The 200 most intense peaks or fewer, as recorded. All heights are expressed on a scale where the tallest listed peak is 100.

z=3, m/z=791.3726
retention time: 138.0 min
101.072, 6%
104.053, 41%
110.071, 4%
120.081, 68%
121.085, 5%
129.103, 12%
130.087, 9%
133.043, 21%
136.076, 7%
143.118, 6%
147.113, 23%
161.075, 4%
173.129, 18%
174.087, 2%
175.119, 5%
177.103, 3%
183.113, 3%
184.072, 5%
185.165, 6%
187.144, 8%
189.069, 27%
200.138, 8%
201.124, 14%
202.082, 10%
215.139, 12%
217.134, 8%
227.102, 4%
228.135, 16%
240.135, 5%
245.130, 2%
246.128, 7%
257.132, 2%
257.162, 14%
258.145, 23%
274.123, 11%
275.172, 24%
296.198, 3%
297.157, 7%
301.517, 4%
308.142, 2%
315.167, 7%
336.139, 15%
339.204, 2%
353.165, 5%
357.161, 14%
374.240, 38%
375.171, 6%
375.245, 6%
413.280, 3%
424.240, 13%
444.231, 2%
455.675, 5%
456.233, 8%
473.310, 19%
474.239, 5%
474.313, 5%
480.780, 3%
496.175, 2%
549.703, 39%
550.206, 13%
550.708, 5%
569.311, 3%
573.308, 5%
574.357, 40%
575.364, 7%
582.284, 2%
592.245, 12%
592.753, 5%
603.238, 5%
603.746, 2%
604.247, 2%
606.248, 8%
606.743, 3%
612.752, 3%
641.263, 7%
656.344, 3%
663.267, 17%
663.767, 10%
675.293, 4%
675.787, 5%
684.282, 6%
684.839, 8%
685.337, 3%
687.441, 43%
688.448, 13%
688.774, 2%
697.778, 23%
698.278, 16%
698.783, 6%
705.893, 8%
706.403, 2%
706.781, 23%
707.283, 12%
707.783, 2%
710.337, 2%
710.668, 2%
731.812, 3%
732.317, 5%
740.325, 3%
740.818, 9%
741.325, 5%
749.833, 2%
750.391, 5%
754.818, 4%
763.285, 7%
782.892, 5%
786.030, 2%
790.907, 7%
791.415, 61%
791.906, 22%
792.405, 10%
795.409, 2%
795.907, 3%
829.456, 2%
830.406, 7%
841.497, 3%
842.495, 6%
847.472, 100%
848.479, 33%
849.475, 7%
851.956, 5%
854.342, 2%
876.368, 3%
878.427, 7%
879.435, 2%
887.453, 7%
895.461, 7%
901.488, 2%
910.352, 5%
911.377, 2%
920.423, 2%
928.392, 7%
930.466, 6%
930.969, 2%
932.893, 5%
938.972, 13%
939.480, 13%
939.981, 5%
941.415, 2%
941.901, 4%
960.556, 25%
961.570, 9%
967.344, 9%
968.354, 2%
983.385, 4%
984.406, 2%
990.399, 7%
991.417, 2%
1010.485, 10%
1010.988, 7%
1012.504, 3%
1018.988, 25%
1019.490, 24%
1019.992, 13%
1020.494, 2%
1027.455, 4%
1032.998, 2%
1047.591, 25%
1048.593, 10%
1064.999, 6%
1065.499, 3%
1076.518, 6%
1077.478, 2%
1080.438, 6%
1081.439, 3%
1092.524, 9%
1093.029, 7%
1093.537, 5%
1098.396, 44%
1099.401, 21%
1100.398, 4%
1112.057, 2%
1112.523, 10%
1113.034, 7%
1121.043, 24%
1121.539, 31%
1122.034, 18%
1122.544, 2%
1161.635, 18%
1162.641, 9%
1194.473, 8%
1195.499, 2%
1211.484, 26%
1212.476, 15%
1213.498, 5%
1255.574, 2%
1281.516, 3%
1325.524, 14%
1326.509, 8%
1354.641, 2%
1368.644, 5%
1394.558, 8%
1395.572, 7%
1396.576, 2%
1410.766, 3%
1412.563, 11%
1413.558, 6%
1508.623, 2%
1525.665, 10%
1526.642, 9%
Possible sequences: {"MGFC[Carbamidomethyl]SDREDINSLC[Carbamidomethyl]LTVVQK": 0.99}
Modifications: carbamidomethylation on C4 and carbamidomethylation on C14 | Calculated monoisotopic mass: 2371.0970 Da | Precursor error: -0.4 ppm | Measured neutral mass: 2371.096 Da
Assigned peaks: {"101.072": "imm Q", "104.053": "imm M", "120.081": "imm F", "121.085": "imm F M+1", "129.103": "y1-H2O", "130.087": "y1-NH3", "133.043": "imm C(cam)", "147.113": "y1", "161.075": "a2", "173.129": "internal-SL-CO", "174.087": "internal-NS-CO", "183.113": "internal-SL-H2O", "184.072": "internal-NS-H2O", "187.144": "internal-LT-CO", "189.069": "b2", "200.138": "internal-IN-CO", "201.124": "internal-SL", "202.082": "internal-NS", "215.139": "internal-LT", "228.135": "internal-IN", "246.128": "internal-LC[Carbamidomethyl]-CO", "257.162": "y2-H2O", "258.145": "y2-NH3", "274.123": "internal-LC[Carbamidomethyl]", "275.172": "y2", "297.157": "internal-INS-H2O", "308.142": "a3", "315.167": "internal-INS", "336.139": "b3", "357.161": "internal-C[Carbamidomethyl]LT-H2O", "374.240": "y3", "375.171": "internal-C[Carbamidomethyl]LT", "375.245": "y3 M+1", "413.280": "internal-LTVV", "424.240": "y7++", "473.310": "y4", "474.239": "internal-SLC[Carbamidomethyl]L", "474.313": "y4 M+1", "480.780": "y8++", "496.175": "b4", "549.703": "b9++", "550.206": "b9++ M+1", "550.708": "b9++ M+2", "574.357": "y5", "575.364": "y5 M+1", "606.248": "b10++", "663.267": "b11++", "663.767": "b11++ M+1", "687.441": "y6", "688.448": "y6 M+1", "697.778": "b12-H2O++", "698.278": "b12-H2O++ M+1", "698.783": "b12-H2O++ M+2", "706.781": "b12++", "707.283": "b12++ M+1", "707.783": "b12++ M+2", "754.818": "b13-NH3++", "829.456": "y7-H2O", "847.472": "y7", "848.479": "y7 M+1", "849.475": "y7 M+2", "854.342": "b7", "895.461": "y15++", "930.466": "y16-NH3++", "930.969": "y16-NH3++ M+1", "938.972": "y16++", "939.480": "y16++ M+1", "939.981": "y16++ M+2", "941.415": "b16-H2O++", "941.901": "b16-NH3++", "960.556": "y8", "983.385": "b8", "991.417": "b17-NH3++", "1010.485": "y17-NH3++", "1010.988": "y17-NH3++ M+1", "1018.988": "y17++", "1019.490": "y17++ M+1", "1019.992": "y17++ M+2", "1020.494": "y17++ M+3", "1047.591": "y9", "1048.593": "y9 M+1", "1092.524": "y18++", "1093.029": "y18++ M+1", "1093.537": "y18++ M+2", "1098.396": "b9", "1099.401": "b9 M+1", "1100.398": "b9 M+2", "1112.523": "y19-NH3++", "1113.034": "y19-NH3++ M+1", "1121.043": "y19++", "1121.539": "y19++ M+1", "1122.034": "y19++ M+2", "1122.544": "y19++ M+3", "1161.635": "y10", "1162.641": "y10 M+1", "1194.473": "b10-NH3", "1211.484": "b10", "1325.524": "b11", "1394.558": "b12-H2O", "1395.572": "b12-H2O M+1", "1396.576": "b12-H2O M+2", "1412.563": "b12", "1413.558": "b12 M+1", "1508.623": "b13-NH3", "1525.665": "b13"}

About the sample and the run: Protein cleavage by trypsin. Instrument used: Q Exactive. Fragmentation used: HCD.